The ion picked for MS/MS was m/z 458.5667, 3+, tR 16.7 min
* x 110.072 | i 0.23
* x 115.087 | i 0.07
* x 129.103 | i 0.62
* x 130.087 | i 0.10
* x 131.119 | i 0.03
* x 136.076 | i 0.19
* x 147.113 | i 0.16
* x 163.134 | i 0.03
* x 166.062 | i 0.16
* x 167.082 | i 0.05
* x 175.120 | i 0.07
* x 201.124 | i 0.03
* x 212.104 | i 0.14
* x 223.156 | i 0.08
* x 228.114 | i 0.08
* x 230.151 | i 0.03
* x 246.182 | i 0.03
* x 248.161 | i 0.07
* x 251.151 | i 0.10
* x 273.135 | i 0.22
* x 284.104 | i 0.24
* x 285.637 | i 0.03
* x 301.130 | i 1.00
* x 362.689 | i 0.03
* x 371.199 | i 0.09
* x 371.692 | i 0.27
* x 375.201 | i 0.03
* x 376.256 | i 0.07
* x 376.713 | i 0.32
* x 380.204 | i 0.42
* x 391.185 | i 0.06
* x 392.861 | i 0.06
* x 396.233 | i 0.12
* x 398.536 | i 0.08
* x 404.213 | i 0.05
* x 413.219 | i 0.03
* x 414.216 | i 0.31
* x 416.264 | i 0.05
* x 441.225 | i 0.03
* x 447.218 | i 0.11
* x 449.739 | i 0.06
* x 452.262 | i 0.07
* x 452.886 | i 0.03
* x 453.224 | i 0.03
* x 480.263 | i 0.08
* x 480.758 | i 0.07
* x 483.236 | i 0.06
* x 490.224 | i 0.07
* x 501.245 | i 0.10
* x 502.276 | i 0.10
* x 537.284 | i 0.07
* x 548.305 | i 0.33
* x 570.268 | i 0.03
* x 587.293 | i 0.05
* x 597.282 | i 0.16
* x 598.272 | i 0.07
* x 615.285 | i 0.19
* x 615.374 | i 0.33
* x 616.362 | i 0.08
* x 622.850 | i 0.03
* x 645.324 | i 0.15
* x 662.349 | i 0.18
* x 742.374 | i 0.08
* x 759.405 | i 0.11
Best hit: YHISNPNGDKTK
Probability: 99%
Elemental formula: C59H92N18O20
Calculated mass: 1372.6735 Da
Error: +3.4 ppm
Share of listed intensity explained: 68%
Bonds covered: 10 of 11
Species: Homo sapiens
Observed mass: 1372.678 Da
Order not fixed by the main ion series: G8-D9
Peak identities: [(147.113, "y(1)"), (248.161, "y(2)"), (376.256, "y(3)"), (548.305, "y(5)"), (662.349, "y(6)"), (759.405, "y(7)"), (380.204, "y(7)^2"), (537.284, "y(10)^2"), (404.213, "y(11)^3"), (301.130, "b(2)"), (414.216, "b(3)"), (501.245, "b(4)"), (615.285, "b(5)"), (129.103, "y(1)-H2O"), (130.087, "y(1)-NH3"), (230.151, "y(2)-H2O"), (645.324, "y(6)-NH3"), (742.374, "y(7)-NH3"), (371.199, "y(7)-H2O^2"), (371.692, "y(7)-NH3^2"), (483.236, "b(4)-H2O"), (597.282, "b(5)-H2O"), (273.135, "a(2)"), (587.293, "a(5)"), (452.886, "precursor-NH3^3"), (201.124, "int(IS)"), (212.104, "int(NP)"), (223.156, "int(HI-CO)"), (251.151, "int(HI)"), (110.072, "H immonium"), (136.076, "Y immonium"), (453.224, "precursor-NH3^3 isotope")]

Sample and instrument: Species: Homo sapiens. Sample conditions: strain: HUVEC; material: endothelial cell lysate immunoprecipitate; treatment: VEGF; time: 10 min; extract: control IP (mouse IgG); method: nanoLC-MS/MS Q Exactive, label-free DDA. Fragmented using HCD.